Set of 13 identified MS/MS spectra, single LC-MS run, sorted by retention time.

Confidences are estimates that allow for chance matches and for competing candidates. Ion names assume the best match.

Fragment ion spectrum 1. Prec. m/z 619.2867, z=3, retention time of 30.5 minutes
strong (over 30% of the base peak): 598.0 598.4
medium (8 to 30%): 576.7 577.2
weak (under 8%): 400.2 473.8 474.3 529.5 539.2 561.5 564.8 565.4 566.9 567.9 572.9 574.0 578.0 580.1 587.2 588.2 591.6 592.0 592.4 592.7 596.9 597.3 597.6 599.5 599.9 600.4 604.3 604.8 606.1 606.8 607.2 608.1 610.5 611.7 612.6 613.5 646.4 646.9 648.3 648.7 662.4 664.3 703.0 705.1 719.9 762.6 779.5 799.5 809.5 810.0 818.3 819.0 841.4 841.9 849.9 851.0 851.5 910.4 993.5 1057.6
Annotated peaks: b5^2 at 473.8; b7^2 at 596.9; y9^2 at 598.0; parent-18^3 at 613.5; b3 at 662.4; y5 at 664.3; b11^2 at 841.4; y8 at 1057.6
Top hit: (tmtpro)-QQTHM(ox)MDVM(ox)QDR, fairly high
Calculated mass: 1854.8347 Da
Mass error: +1.9 ppm
From protein: Clusterin (CLU, A0A5F7ZJ02)

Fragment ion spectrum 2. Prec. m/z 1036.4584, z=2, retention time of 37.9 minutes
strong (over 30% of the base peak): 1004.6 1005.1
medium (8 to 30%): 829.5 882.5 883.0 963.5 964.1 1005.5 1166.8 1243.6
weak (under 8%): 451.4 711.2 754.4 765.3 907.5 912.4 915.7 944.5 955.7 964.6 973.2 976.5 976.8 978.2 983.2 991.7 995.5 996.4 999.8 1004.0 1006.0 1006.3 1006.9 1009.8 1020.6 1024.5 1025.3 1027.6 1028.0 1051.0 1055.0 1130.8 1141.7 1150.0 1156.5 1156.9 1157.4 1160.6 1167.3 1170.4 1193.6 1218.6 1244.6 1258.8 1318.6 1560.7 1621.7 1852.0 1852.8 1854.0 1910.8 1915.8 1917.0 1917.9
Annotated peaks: y1 at 451.4; b3 at 754.4; y4 at 829.5; b5 at 912.4; y5 at 944.5; parent-18^2 at 1027.6; y7 at 1160.6; b8 at 1243.6; b8 13C at 1244.6; b11 at 1621.7
Top hit: (tmtpro)-C(cam)C(cam)ESASEDC(cam)M(ox)AK(tmtpro), fairly high
Calculated mass: 2070.8976 Da
Mass error: +2.3 ppm
From protein: Vitamin D-binding protein (GC, F6WR51)

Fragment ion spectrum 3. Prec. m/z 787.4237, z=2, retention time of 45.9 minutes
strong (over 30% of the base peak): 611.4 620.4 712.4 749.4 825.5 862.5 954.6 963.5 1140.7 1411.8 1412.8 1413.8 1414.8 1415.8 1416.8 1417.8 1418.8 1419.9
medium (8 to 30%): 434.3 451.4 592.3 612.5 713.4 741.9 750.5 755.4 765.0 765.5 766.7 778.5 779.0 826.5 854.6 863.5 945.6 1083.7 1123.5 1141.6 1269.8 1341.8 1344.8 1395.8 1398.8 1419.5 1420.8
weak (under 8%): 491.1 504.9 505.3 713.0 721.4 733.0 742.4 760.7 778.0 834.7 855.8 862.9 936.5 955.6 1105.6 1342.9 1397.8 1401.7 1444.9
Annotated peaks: b1 at 434.3; y1 at 451.4; a3 at 592.3; y2 at 611.4; y2 13C at 612.5; b3 at 620.4; y3 at 712.4; a4 at 721.4; b4 at 749.4; b4 13C at 750.5; parent-18^2 at 778.5; y4 at 825.5; y4 13C at 826.5; b5 at 862.5; y5-18 at 936.5; b6-18 at 945.6; y5 at 954.6; y5 13C at 955.6; b6 at 963.5; y6 at 1083.7; b7-18 at 1105.6; b7 at 1123.5; y7 at 1140.7; y7 13C at 1141.6
Top hit: (tmtpro)-EGEEITC(cam)K(tmtpro), high
Calculated mass: 1572.8315 Da
Mass error: +0.9 ppm
From protein: Complement factor H (CFH, H9H3P6)

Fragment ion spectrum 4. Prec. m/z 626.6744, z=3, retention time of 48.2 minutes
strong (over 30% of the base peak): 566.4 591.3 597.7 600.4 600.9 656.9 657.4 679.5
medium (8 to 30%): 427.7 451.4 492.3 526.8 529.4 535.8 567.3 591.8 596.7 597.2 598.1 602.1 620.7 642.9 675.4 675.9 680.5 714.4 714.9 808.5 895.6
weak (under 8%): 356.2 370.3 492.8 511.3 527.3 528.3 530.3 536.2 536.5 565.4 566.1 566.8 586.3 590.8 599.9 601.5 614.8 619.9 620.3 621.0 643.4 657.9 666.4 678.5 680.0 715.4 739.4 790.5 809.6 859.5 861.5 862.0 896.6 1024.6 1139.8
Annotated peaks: b4^2 at 370.3; b5^2 at 427.7; y1 at 451.4; b6^2 at 492.3; b7-18^2 at 526.8; b2 at 529.4; b2 13C at 530.3; b7^2 at 535.8; y2 at 566.4; b8-18^2 at 591.3; b8^2 at 600.4; parent-18^3 at 620.7; b9^2 at 656.9; y9^2 at 675.4; y3 at 679.5; b10^2 at 714.4; b4 at 739.4; y4-18 at 790.5; y4 at 808.5; y4 13C at 809.6; y5 at 895.6; y5 13C at 896.6; y6 at 1024.6; y7 at 1139.8
Top hit: (tmtpro)-SHPLDESEIDK(tmtpro), high
Calculated mass: 1877.0028 Da
Mass error: -0.7 ppm

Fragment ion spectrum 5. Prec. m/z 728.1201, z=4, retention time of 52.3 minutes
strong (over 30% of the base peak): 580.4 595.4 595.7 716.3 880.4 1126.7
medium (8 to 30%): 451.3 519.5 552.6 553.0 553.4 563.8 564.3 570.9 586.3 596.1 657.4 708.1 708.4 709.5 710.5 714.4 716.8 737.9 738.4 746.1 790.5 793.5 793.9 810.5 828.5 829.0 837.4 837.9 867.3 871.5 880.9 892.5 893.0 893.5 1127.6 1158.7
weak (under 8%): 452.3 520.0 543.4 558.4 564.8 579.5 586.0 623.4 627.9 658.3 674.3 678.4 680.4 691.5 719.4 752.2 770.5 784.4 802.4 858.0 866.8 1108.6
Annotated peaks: b13^3 at 553.0; b2-18 at 558.4; b8^2 or y11^2 at 563.8; b14^3 at 595.4; y6 at 657.4; y6 13C at 658.3; y7 at 770.5; b20^3 at 790.5; b13^2 at 828.5; y8 at 871.5; b23^3 at 880.4; y17^2 or b14^2 at 892.5; y11 or b8 at 1126.7
Top hit: (tmtpro)-RDGDGALHAAC(cam)QVQPSATLDAAQPR, fairly high
Calculated mass: 2908.4534 Da
Mass error: -0.7 ppm
From protein: Superoxide dismutase [Cu-Zn] (SOD3, F7H9D9)

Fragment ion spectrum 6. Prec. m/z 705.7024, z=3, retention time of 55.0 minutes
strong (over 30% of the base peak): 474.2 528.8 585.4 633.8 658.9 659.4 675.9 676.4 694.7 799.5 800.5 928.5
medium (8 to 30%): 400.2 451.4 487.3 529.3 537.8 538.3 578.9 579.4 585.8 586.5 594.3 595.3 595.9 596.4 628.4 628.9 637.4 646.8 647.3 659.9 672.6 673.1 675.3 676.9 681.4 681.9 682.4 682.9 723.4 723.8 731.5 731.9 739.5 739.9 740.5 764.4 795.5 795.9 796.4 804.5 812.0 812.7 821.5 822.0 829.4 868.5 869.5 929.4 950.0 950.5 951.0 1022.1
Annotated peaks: y4 at 474.2; b8-18^2 at 585.4; y11^2 at 628.4; b9^2 at 658.9; b4 at 731.5; y7 at 799.5; y7 13C at 800.5; b12^2 at 821.5; y8 at 928.5; y8 13C at 929.4
Top hit: (tmtpro)-HTSTELTIEPEVPSDR, fairly high
Calculated mass: 2114.0816 Da
Mass error: +1.8 ppm

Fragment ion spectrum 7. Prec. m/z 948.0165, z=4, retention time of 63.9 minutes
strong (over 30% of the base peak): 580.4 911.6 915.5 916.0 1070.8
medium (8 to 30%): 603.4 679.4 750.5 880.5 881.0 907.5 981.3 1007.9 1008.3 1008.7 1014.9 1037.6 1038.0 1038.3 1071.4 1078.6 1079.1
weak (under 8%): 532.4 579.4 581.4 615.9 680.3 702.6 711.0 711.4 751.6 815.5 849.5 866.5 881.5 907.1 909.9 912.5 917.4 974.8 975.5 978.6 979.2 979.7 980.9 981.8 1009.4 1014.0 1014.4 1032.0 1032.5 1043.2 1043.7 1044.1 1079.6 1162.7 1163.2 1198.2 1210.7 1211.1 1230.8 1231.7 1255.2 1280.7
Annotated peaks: y2 at 580.4; y2 13C at 581.4; y3 at 679.4; y3 13C at 680.3; y4 at 750.5; y4 13C at 751.6; y5 at 849.5; b12^2 at 880.5; b14^2 at 978.6; b15^2 at 1043.2; y7 at 1078.6; b18^2 at 1162.7; b19^2 at 1198.2; b20^2 at 1255.2; y9 at 1280.7
Top hit: (tmtpro)-AQAPAASAEEPK(tmtpro)PVEAPAANSDQTVAVK(tmtpro)E, fairly high
Calculated mass: 3788.0414 Da
Mass error: -1.2 ppm

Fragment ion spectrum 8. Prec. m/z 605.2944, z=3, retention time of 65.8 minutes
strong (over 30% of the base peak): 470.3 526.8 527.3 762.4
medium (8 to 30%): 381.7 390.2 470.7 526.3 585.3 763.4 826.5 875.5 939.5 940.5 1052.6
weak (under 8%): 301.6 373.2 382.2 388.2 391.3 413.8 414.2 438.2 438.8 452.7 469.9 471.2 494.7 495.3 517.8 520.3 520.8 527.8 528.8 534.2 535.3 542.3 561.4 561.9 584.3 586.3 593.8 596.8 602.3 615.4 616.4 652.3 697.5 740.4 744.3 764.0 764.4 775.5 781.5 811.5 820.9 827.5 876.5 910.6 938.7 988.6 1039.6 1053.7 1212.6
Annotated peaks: y6^2 at 381.7; y3 at 390.2; y3 13C at 391.3; y7^2 at 438.2; b5^2 at 470.3; y8^2 at 494.7; b6-18^2 at 517.8; b6^2 at 526.8; y5-18 at 584.3; y5-17 at 585.3; y5-17 13C at 586.3; y5 at 602.3; b3 at 697.5; y6 at 762.4; y6 13C at 763.4; b11-18^2 at 811.5; b4 at 826.5; b4 13C at 827.5; y7 at 875.5; y7 13C at 876.5; b5 at 939.5; b5 13C at 940.5; y8 at 988.6; b6 at 1052.6; b6 13C at 1053.7; b7 at 1212.6
Top hit: (tmtpro)-DNYELLC(cam)PDNTR, high
Calculated mass: 1812.8637 Da
Mass error: -1.3 ppm

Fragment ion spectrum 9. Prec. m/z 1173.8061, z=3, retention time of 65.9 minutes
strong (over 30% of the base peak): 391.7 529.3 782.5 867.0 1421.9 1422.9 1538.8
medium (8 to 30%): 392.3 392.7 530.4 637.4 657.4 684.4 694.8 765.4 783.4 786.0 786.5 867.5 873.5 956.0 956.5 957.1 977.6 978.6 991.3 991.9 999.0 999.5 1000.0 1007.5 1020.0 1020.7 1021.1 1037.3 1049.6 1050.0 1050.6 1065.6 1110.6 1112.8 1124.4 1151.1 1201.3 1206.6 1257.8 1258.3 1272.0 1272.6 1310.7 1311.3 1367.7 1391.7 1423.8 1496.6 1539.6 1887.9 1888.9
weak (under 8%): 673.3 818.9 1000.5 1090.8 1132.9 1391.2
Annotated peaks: y6^2 at 391.7; y4 at 529.3; y4 13C at 530.4; y10^2 at 637.4; y11^2 at 694.8; y6-17 at 765.4; y6 at 782.5; b6 at 977.6; b6 13C at 978.6; y16^2 or y25-18^3 at 991.3; b15-18^2 at 1000.0; b17^2 at 1124.4; b8 at 1206.6; y21^2 at 1272.0; b11 at 1538.8; b11 13C at 1539.6; b14 at 1887.9; b14 13C at 1888.9
Top hit: (tmtpro)-LLC(cam)NGDNDC(cam)GDFSDEDDC(cam)ESDPRPPC(cam)R, fairly high
Calculated mass: 3518.4040 Da
Mass error: -2.1 ppm
From protein: Complement component C9 (C9, F7GRY2)

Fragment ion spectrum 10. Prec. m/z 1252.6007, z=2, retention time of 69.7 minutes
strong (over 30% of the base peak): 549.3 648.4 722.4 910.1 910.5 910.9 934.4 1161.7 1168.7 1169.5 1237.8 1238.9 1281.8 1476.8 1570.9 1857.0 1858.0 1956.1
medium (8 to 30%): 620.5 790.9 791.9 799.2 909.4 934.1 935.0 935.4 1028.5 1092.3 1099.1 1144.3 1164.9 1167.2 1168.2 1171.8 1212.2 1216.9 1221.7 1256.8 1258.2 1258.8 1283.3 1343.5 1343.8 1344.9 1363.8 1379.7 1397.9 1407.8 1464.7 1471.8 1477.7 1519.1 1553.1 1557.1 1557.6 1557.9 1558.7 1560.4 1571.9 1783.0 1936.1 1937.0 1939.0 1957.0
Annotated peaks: b2 at 549.3; a3 at 620.5; b3 at 648.4; y6 at 722.4; y8 at 934.4; b7 at 1028.5; y10 at 1161.7; b10 at 1343.8; y12 at 1363.8; b11 at 1471.8; y13 at 1476.8; y13 13C at 1477.7; b12 at 1570.9; b12 13C at 1571.9; b14 at 1783.0; y17 at 1857.0; y17 13C at 1858.0; y18-17 at 1939.0; y18 at 1956.1; y18 13C at 1957.0
Top hit: (tmtpro)-EDVPPADLSDQVPDTESETR, fairly high
Calculated mass: 2503.1887 Da
Mass error: -0.7 ppm

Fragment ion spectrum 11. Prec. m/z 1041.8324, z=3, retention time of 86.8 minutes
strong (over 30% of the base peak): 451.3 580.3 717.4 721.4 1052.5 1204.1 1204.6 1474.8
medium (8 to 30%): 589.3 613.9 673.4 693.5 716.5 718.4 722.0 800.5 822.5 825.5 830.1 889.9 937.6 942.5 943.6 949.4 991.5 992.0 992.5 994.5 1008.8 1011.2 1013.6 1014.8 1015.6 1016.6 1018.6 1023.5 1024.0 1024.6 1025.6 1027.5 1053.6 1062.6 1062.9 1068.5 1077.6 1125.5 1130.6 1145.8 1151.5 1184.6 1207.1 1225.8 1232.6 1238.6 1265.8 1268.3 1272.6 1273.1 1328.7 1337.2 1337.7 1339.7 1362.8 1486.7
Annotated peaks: y1 at 451.3; y2 at 580.3; b3 at 589.3; b10^2 at 673.4; y3 at 693.5; b4 at 717.4; b4 13C at 718.4; y4 at 822.5; y10^2 at 825.5; y11^2 at 889.9; y5 at 937.6; b6 at 942.5; b14^2 at 943.6; b7 at 1013.6; b15-18^2 at 1027.5; y6 at 1052.5; y6 13C at 1053.6; b17^2 at 1151.5; y17^2 at 1204.1; b18-18^2 at 1207.1; y7 at 1238.6; y18^2 at 1268.3; b19^2 at 1272.6; b20^2 at 1337.2; y8 at 1339.7; b11 at 1474.8; y9 at 1486.7
Top hit: (tmtpro)-GQVQPQASNMEYM(ox)TWDDELEK(tmtpro), high
Calculated mass: 3122.4822 Da
Mass error: -2.2 ppm

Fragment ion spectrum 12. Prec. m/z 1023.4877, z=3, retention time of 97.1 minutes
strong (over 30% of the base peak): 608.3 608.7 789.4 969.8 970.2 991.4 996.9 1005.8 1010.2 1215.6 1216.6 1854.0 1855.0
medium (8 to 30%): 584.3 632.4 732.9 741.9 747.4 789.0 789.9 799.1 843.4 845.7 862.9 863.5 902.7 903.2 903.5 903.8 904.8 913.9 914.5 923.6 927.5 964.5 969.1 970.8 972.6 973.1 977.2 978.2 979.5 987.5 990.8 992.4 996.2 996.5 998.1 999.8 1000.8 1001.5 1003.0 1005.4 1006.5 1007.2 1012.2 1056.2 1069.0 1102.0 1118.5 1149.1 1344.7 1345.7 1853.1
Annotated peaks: y10^2 at 608.3; y5 at 632.4; b12-18^2 at 732.9; b12^2 at 741.9; y6 at 747.4; b13-18^2 at 789.4; y7-18 at 843.4; b14^2 at 862.9; b15^2 at 927.5; b7-17 at 964.5; y9 at 1118.5; y10 at 1215.6; y10 13C at 1216.6; y11 at 1344.7; y11 13C at 1345.7; b15 at 1854.0; b15 13C at 1855.0
Top hit: (tmtpro)-AGQGSLYSLEATLEEPPC(cam)NDPTVC(cam)R, fairly high
Calculated mass: 3067.4551 Da
Mass error: -4.5 ppm
From protein: Cathepsin F (CTSF, A0A5F7ZFY1)

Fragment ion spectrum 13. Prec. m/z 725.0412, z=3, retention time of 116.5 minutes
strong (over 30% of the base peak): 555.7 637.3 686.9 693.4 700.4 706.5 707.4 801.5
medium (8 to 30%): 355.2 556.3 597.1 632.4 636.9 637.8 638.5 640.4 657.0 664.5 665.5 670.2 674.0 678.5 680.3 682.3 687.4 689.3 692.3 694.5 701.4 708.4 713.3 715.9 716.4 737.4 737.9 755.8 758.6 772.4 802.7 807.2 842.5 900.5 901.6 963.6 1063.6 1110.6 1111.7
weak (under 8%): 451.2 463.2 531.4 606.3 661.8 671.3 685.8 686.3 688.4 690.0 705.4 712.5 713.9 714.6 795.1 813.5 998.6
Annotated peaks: y3-18 at 355.2; b2 at 463.2; b8^2 at 637.3; b9^2 at 686.9; y6 at 700.4; y6 13C at 701.4; b10^2 at 737.4; y7 at 801.5; y7 13C at 802.7; y8 at 900.5; y8 13C at 901.6; b6 at 963.6; y9 at 1063.6; b7 at 1110.6; b7 13C at 1111.7
Top hit: (tmtpro)-GTQEQDFYVTPETVVR, fairly high
Calculated mass: 2172.1024 Da
Mass error: -0.3 ppm

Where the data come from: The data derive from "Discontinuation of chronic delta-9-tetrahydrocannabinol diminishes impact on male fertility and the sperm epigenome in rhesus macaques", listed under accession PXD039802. Organism: Macaca mulatta. Sample details: run type: fraction series; material: seminal fluid; mixed conditions: pre-THC, moderate THC, heavy THC and post-discontinuation samples plus pooled reference. The proteins underwent trypsin digestion. The data come from Orbitrap Fusion. Fragment masses are of low resolution, good to about 0.5 m/z.